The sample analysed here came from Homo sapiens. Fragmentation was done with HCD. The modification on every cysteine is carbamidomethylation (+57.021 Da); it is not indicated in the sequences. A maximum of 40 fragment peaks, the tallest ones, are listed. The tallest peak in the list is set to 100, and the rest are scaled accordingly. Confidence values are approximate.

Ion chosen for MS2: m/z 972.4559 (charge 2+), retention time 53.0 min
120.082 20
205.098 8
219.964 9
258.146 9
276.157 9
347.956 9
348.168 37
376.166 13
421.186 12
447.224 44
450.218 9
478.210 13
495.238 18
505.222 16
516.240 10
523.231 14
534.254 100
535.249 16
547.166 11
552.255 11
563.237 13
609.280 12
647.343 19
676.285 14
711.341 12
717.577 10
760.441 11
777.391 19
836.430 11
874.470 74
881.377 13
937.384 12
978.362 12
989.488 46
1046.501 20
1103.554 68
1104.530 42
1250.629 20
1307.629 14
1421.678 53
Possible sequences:
1. GFGGGFGGGFGGDGGLLSGNEK, probability 0.99
PTMs: none | Elemental formula: C85H122N24O29 | Calculated mass: 1942.8810 Da | Precursor error: +8.4 ppm | Intensity explained: 74% | Protein match: Keratin, type I cytoskeletal 10 (KRT10, P13645) | Organism: Homo sapiens | Precursor neutral mass: 1942.897 Da
Marked peaks:
120.082 20 imm F
205.098 8 b2
219.964 9 ?
258.146 9 y2-H2O
276.157 9 y2
347.956 9 ?
348.168 37 a5
376.166 13 b5
421.186 12 ?
447.224 44 y4
450.218 9 ?
478.210 13 ?
495.238 18 a6
505.222 16 b6-H2O
516.240 10 y5-H2O
523.231 14 b6
534.254 100 y5
535.249 16 ?
547.166 11 ?
552.255 11 ?
563.237 13 ?
609.280 12 ?
647.343 19 y6
676.285 14 b9-H2O
711.341 12 y16++
717.577 10 ?
760.441 11 ?
777.391 19 ?
836.430 11 ?
874.470 74 y9
881.377 13 ?
937.384 12 b12-H2O
978.362 12 ?
989.488 46 y10
1046.501 20 y11
1103.554 68 y12
1104.530 42 ?
1250.629 20 y13
1307.629 14 y14
1421.678 53 y16